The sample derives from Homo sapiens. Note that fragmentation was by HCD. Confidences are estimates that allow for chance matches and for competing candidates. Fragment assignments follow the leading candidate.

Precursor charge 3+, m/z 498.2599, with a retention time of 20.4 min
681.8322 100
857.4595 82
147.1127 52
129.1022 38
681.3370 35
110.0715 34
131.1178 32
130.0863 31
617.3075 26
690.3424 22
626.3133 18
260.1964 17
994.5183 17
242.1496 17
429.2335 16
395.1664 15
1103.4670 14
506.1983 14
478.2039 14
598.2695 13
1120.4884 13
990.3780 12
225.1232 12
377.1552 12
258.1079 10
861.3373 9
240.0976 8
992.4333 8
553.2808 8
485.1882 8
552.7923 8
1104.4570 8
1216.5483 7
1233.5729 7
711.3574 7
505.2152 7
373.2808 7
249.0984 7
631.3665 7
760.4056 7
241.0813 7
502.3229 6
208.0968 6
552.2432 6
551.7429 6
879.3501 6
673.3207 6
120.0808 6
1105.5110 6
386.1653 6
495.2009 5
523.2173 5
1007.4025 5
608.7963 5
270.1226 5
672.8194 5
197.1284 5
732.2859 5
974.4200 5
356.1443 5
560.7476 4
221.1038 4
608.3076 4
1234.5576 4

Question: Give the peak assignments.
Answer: y1 +K 147.1127, y2 +I 260.1964, y3 +L 373.2808, y4 +E 502.3229, y5 +E 631.3665, y6 +E 760.4056, y7 +P 857.4595, y7(2+) 429.2335, y8 +H 994.5183, y10(2+) +EQ 626.3133, y11(2+) +Q 690.3424, b2 +IQ 242.1496, b9 1120.4884, b9(2+) 560.7476, b10 +L 1233.5729, y1-H2O 129.1022, y1-NH3 130.0863, y9-H2O(2+) 552.7923, y9-NH3(2+) 553.2808, y10-H2O(2+) 617.3075, y11-H2O(2+) 681.3370, y11-NH3(2+) 681.8322, b2-NH3 225.1232, b8-NH3 974.4200, b9-NH3 1103.4670, b9-H2O(2+) 551.7429, b10-NH3 1216.5483, int. QE-H2O 240.0976, int. QE 258.1079, int. PEE 356.1443, int. EQH-H2O 377.1552, int. QEQ 386.1653, int. EQH 395.1664, int. PEEE 485.1882, int. PEEEL 598.2695, int. PEEELI 711.3574, imm(H) 110.0715, b9-H2O(2+) M+1 552.2432

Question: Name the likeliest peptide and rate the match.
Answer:
- IQEQHPEEELIK | firm

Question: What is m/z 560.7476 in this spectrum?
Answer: m/z 560.7476 represents b9(2+), namely the first 9 residues (IQEQHPEEE), charge 2+.